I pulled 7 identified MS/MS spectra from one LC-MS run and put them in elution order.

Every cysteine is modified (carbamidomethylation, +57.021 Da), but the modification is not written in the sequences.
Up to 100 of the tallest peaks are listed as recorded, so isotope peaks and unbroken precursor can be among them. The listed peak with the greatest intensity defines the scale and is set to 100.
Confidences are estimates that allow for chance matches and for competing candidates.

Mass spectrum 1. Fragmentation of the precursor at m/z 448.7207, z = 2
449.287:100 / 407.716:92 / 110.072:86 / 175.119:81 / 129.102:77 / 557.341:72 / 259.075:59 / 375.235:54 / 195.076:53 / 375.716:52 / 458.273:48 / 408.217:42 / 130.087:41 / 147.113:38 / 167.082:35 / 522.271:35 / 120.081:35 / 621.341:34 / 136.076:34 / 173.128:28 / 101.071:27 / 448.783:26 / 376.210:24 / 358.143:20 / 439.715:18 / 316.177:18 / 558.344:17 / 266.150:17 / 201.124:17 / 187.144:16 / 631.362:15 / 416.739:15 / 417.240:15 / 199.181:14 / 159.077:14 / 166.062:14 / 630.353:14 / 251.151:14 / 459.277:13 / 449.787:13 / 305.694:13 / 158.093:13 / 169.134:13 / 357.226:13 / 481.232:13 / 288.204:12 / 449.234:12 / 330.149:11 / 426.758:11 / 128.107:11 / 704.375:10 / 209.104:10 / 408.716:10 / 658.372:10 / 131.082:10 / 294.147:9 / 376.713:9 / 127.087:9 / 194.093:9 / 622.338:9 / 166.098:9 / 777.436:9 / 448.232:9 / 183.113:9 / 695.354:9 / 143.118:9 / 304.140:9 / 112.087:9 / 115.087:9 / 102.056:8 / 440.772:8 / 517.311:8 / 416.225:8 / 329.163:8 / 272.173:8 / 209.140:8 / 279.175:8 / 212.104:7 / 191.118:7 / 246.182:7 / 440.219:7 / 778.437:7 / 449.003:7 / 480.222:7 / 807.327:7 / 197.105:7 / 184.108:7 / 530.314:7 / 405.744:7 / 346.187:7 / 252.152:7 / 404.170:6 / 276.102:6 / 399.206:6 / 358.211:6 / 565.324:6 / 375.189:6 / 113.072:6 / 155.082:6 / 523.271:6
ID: QM(ox)VM(ox)SLR
Confidence in the match: 0.99
Mods: oxidation on M2 and oxidation on M4; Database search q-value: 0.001; Taxon: Homo sapiens
Peak assignments:
101.071	a1
112.087	imm R-NH3
158.093	y1-NH3
175.119	y1
212.104	b2-CH4SO
259.075	b2-NH3
276.102	b2
288.204	y2
357.226	y3-H2O
358.143	b3-NH3
358.211	y3-NH3
375.235	y3
439.715	parent-H2O^2
440.219	parent-H2O^2 iso1
458.273	y4-CH4SO
459.277	y4-CH4SO iso1
522.271	y4
523.271	y4 iso1
557.341	y5-CH4SO
558.344	y5-CH4SO iso1
621.341	y5
704.375	y6-CH4SO

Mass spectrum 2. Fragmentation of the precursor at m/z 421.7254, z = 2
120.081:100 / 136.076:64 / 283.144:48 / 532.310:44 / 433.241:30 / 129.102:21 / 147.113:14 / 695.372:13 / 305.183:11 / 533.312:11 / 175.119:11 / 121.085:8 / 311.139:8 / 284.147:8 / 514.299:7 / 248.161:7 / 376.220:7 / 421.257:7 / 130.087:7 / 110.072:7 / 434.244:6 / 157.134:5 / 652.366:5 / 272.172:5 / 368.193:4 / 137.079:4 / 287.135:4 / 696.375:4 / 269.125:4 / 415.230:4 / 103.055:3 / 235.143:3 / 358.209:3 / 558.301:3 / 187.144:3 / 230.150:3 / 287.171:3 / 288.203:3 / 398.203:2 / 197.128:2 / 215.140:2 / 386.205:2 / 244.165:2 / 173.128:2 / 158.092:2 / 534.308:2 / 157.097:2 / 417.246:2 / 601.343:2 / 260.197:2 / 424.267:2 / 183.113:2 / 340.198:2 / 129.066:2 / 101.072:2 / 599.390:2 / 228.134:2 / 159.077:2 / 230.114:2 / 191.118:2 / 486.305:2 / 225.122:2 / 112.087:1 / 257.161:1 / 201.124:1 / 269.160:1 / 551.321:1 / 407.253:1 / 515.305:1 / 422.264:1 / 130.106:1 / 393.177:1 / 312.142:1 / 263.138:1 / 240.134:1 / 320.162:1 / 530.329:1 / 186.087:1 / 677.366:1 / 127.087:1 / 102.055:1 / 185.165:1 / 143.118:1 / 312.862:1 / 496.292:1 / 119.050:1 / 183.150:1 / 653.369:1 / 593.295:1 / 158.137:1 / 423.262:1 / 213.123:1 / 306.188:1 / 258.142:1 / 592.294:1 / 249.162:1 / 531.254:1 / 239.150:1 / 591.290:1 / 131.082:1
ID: FYVGAGTK
Confidence in the match: 0.99
Mods: none; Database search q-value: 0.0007; Taxon: Homo sapiens
Peak assignments:
101.072	internal GA-CO
120.081	imm F
121.085	imm F iso1
129.066	internal GA
129.102	y1-H2O
130.087	y1-NH3
130.106	y1-H2O iso1
131.082	internal GT-CO
136.076	imm Y
137.079	imm Y iso1
147.113	y1
157.097	internal VG
159.077	internal GT
186.087	internal GAG
228.134	internal VGA
230.114	internal AGT
230.150	y2-H2O
235.143	internal YV-CO
248.161	y2
249.162	y2 iso1
258.142	y6-NH3^2
263.138	internal YV
283.144	a2
284.147	a2 iso1
287.135	internal GAGT
287.171	y3-H2O
305.183	y3
306.188	y3 iso1
311.139	b2
312.142	b2 iso1
320.162	internal YVG
358.209	y4-H2O
376.220	y4
415.230	y5-H2O
433.241	y5
434.244	y5 iso1
514.299	y6-H2O
515.305	y6-H2O iso1
532.310	y6
533.312	y6 iso1
677.366	y7-H2O
695.372	y7
696.375	y7 iso1

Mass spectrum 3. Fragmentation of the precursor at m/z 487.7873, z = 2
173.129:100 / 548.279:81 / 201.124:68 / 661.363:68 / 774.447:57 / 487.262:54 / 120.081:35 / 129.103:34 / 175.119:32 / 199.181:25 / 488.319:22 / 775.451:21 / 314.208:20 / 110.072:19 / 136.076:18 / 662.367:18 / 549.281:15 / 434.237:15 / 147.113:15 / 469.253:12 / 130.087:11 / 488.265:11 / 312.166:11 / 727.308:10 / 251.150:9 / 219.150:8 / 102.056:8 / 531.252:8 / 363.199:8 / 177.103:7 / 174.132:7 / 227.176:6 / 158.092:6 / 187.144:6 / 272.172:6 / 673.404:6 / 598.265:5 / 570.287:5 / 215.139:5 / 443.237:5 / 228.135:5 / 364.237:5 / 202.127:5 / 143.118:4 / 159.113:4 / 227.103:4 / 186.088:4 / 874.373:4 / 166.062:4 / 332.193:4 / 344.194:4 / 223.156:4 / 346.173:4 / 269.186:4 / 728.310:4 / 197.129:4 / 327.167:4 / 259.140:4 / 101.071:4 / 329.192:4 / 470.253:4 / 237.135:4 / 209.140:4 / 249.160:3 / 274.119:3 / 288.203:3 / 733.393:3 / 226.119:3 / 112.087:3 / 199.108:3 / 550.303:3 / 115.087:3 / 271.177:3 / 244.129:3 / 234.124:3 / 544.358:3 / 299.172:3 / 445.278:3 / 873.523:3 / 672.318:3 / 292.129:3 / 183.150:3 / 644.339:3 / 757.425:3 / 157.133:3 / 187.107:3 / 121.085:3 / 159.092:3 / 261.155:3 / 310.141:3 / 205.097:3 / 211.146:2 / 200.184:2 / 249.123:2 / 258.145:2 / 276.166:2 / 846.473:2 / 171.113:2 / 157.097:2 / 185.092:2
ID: SLLINASTR
Confidence in the match: 0.99
Mods: none; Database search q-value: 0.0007; Taxon: Homo sapiens
Peak assignments:
112.087	imm R-NH3
158.092	y1-NH3
173.129	a2
174.132	a2 iso1
175.119	y1
186.088	internal NA
199.181	internal LL-CO
200.184	internal LL-CO iso1
201.124	b2
202.127	b2 iso1
227.176	internal LL
228.135	internal IN
259.140	y2-NH3
276.166	y2
299.172	internal INA
314.208	b3
346.173	y3-NH3
363.199	y3
434.237	y4
531.252	y5-NH3
548.279	y5
549.281	y5 iso1
644.339	y6-NH3
661.363	y6
662.367	y6 iso1
757.425	y7-NH3
774.447	y7
775.451	y7 iso1

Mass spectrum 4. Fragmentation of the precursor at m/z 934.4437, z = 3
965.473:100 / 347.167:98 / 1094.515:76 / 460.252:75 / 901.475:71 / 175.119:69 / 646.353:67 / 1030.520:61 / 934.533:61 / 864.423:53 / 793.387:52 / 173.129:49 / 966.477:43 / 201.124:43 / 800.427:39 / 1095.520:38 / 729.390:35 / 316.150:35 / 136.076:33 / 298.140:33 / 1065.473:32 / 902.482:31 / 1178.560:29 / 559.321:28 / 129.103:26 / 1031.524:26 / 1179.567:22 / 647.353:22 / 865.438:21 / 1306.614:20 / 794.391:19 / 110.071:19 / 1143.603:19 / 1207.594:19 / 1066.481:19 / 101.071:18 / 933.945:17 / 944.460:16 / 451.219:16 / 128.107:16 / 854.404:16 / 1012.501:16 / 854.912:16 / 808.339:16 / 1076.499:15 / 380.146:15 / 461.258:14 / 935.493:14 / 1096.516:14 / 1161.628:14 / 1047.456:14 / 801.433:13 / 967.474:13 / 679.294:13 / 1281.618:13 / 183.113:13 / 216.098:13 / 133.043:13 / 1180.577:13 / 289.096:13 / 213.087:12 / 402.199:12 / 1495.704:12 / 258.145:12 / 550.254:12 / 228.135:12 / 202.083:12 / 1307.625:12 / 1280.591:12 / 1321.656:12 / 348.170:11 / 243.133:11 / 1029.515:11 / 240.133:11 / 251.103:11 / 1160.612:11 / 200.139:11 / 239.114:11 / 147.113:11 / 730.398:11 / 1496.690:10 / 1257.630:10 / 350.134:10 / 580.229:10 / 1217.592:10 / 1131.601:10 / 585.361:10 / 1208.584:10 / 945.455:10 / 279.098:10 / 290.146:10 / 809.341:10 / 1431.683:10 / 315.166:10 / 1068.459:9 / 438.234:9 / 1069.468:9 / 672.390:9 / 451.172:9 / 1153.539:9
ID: VTDYAEEKEIQSSNLETAM(ox)SVIGDR
Confidence in the match: 0.99
Mods: oxidation on M19; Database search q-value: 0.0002; Taxon: Homo sapiens
Peak assignments:
101.071	imm Q
136.076	imm Y
173.129	a2
175.119	y1
183.113	b2-H2O
200.139	internal NL-CO
201.124	b2
202.083	internal SN
216.098	internal QS
228.135	internal NL
240.133	internal EK-H2O
243.133	internal EI
251.103	internal DY-CO
258.145	internal EK
279.098	internal DY
290.146	y2
298.140	b3-H2O
315.166	y6-NH3^2
316.150	b3
347.167	y3
348.170	y3 iso1
350.134	internal DYA
380.146	internal TDY
402.199	internal SSNL
460.252	y4
461.258	y4 iso1
550.254	b5
559.321	y5
646.353	y6
647.353	y6 iso1
679.294	b6
729.390	y7-CH4SO
730.398	y7-CH4SO iso1
793.387	y7
794.391	y7 iso1
800.427	y8-CH4SO
801.433	y8-CH4SO iso1
808.339	b7
809.341	b7 iso1
854.404	b15^2
854.912	b15^2 iso1
864.423	y8
901.475	y9-CH4SO
902.482	y9-CH4SO iso1
965.473	y9
966.477	y9 iso1
967.474	y9 iso2
1030.520	y10-CH4SO
1031.524	y10-CH4SO iso1
1047.456	b9-H2O
1065.473	b9
1066.481	b9 iso1
1076.499	y10-H2O
1094.515	y10
1095.520	y10 iso1
1096.516	y10 iso2
1143.603	y11-CH4SO
1153.539	y21-NH3^2
1178.560	b10
1179.567	b10 iso1
1180.577	b10 iso2
1207.594	y11
1306.614	b11
1307.625	b11 iso1
1495.704	y14

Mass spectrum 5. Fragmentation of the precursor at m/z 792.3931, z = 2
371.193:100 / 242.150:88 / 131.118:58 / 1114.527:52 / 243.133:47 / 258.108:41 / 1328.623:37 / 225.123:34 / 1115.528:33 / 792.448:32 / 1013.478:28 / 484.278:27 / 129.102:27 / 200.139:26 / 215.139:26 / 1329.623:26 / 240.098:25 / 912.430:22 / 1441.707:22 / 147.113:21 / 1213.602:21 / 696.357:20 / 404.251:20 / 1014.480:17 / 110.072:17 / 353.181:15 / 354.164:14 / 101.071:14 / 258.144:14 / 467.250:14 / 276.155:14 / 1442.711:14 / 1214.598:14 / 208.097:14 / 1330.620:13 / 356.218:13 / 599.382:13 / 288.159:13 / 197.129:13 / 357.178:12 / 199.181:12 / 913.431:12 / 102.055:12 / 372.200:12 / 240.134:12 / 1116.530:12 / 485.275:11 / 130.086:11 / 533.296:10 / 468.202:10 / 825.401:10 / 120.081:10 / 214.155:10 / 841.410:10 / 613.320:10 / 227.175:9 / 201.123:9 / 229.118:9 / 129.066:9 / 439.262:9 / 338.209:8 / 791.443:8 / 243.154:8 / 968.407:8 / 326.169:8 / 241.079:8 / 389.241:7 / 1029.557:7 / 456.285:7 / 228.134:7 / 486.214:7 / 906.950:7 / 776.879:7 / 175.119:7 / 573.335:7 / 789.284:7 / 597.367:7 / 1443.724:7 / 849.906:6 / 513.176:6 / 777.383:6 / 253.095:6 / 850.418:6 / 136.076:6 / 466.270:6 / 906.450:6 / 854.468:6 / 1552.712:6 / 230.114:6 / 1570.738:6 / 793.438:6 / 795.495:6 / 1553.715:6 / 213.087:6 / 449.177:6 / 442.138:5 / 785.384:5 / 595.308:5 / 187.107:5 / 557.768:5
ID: (ac)-M(ox)HDAFEPVPILEK
Confidence in the match: 0.90
Mods: acetylation on the N-terminus and oxidation on M1; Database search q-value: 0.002; Taxon: Homo sapiens
Peak assignments:
102.055	imm E
110.072	imm H
120.081	imm F
129.102	y1-H2O
130.086	y1-NH3
147.113	y1
258.144	y2-H2O
276.155	y2
389.241	y3
442.138	b3
449.177	b4-CH4SO
513.176	b4
599.382	y5
789.284	b6
795.495	y7

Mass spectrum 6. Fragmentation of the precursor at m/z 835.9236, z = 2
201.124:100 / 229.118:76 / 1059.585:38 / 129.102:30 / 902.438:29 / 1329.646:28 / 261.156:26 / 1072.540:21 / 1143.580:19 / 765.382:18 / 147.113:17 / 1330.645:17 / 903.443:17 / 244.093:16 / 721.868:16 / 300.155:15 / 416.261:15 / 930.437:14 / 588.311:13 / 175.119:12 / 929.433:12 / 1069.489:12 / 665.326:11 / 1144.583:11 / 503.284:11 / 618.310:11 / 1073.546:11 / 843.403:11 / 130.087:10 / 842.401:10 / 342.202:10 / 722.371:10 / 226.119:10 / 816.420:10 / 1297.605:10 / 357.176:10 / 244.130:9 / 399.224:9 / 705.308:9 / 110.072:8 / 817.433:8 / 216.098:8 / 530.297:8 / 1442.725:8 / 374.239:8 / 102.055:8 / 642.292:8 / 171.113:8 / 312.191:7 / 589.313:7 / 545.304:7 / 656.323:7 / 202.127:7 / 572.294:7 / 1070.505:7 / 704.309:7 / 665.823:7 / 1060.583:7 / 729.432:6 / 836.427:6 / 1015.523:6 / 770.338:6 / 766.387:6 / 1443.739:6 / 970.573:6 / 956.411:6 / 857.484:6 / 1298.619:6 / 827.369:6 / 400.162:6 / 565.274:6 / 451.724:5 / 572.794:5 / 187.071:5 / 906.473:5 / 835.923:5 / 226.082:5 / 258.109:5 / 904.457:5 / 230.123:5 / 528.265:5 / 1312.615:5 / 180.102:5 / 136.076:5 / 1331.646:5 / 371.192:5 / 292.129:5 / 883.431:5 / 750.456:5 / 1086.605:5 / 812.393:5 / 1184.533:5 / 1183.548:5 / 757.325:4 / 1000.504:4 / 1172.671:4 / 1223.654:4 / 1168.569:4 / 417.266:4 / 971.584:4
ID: DILGEAGLHFDELNK
Confidence in the match: 0.99
Mods: none; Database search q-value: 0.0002; Taxon: Homo sapiens
Peak assignments:
102.055	imm E
110.072	imm H
129.102	y1-H2O
130.087	y1-NH3
147.113	y1
171.113	internal LG
187.071	internal GE
201.124	a2
202.127	a2 iso1
229.118	b2
230.123	b2 iso1
244.130	y2-NH3
258.109	internal GEA
261.156	y2
300.155	internal LGE
342.202	b3
371.192	internal LGEA
374.239	y3
399.224	b4
400.162	internal HFD
451.724	y7^2
503.284	y4
528.265	b5
572.294	y10^2
572.794	y10^2 iso1
618.310	y5
656.323	b7
665.326	y12^2
665.823	y12^2 iso1
721.868	y13^2
722.371	y13^2 iso1
765.382	y6
766.387	y6 iso1
835.923	parent^2
836.427	parent^2 iso1
902.438	y7
903.443	y7 iso1
906.473	b9
1015.523	y8
1072.540	y9
1073.546	y9 iso1
1143.580	y10
1144.583	y10 iso1
1168.569	b11
1297.605	b12
1298.619	b12 iso1
1312.615	y12-NH3
1329.646	y12
1330.645	y12 iso1
1331.646	y12 iso2
1442.725	y13
1443.739	y13 iso1
Likely co-fragmented peptide: NELM(ox)YQLEQDHDLQAILQER [z=3] - y1 175.119, b2 244.093, b3 357.176, y4 545.304, y7 857.484, y8 970.573

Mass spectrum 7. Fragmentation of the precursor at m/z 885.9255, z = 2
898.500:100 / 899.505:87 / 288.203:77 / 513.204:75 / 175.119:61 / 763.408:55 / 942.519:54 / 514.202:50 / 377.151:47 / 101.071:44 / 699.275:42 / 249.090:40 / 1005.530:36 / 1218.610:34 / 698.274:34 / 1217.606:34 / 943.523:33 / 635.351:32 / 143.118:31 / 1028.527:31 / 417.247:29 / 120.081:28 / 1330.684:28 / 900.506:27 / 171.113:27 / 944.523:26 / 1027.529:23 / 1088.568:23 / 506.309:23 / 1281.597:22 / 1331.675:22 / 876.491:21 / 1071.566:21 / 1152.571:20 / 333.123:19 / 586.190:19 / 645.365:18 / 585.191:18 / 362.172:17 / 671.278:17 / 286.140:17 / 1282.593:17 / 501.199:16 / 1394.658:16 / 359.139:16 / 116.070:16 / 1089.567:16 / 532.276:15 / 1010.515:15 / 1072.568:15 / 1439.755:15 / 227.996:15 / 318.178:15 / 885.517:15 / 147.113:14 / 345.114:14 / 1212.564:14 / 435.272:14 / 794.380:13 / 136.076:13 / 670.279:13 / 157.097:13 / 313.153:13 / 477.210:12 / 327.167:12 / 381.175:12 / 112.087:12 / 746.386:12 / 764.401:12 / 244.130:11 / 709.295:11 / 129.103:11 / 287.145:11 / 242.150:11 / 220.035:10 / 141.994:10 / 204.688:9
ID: M(ox)TQLEM(ox)EIQEAFLR
Confidence in the match: 0.99
Mods: oxidation on M1 and oxidation on M6; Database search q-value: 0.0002; Taxon: Homo sapiens
Peak assignments:
101.071	imm Q
112.087	imm R-NH3
120.081	imm F
175.119	y1
249.090	b2
288.203	y2
313.153	b3-CH4SO
359.139	b3-H2O
377.151	b3
435.272	y3
506.309	y4
635.351	y5
746.386	y6-NH3
763.408	y6
876.491	y7
1005.530	y8
1088.568	y9-CH4SO
1089.567	y9-CH4SO iso1
1152.571	y9

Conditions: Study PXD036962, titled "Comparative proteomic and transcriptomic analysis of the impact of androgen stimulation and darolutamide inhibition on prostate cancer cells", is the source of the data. Derived from Homo sapiens. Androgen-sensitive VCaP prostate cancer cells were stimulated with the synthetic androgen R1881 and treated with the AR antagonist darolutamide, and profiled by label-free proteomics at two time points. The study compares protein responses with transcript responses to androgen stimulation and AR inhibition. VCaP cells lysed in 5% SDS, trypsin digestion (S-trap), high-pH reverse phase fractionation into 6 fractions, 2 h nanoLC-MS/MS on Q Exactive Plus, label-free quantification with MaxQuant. Sample conditions: strain: VCaP; material: prostate cancer cell line. The enzyme used for digestion was trypsin. Peptides were fragmented with HCD and the spectra were recorded on Q Exactive Plus.